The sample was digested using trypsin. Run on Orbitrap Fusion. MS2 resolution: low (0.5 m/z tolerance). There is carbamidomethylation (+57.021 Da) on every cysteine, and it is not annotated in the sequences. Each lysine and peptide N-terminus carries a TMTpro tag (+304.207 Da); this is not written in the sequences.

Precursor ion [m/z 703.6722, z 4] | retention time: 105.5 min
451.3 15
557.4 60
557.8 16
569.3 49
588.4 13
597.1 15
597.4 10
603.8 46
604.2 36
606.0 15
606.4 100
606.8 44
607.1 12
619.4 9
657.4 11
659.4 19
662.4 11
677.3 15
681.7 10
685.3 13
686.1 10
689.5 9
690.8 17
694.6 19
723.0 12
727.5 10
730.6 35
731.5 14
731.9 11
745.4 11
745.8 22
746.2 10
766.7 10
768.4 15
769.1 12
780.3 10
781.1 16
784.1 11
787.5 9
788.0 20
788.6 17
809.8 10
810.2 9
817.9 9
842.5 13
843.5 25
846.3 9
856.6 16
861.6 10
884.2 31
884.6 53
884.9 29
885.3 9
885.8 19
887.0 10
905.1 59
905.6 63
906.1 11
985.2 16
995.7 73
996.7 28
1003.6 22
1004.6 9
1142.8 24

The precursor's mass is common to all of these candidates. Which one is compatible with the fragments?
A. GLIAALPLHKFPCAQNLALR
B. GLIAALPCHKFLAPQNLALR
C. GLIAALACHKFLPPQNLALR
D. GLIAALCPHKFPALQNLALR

Option D. Per candidate, the matched b and y ions number 11 for A, 17 for B, 12 for C and 21 for D.

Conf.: 99%
Peak labels:
606.4 b11+++
995.7 y9
557.4 b10+++
905.1 y13++
603.8 y13+++
730.6 b5
996.7 y9 isotope
843.5 b6
1142.8 y10
1003.6 b7
788.0 y11++
659.4 b4
985.2 y14++
856.6 y12++
731.5 b5 isotope
588.4 b3
619.4 b9++
1004.6 b7 isotope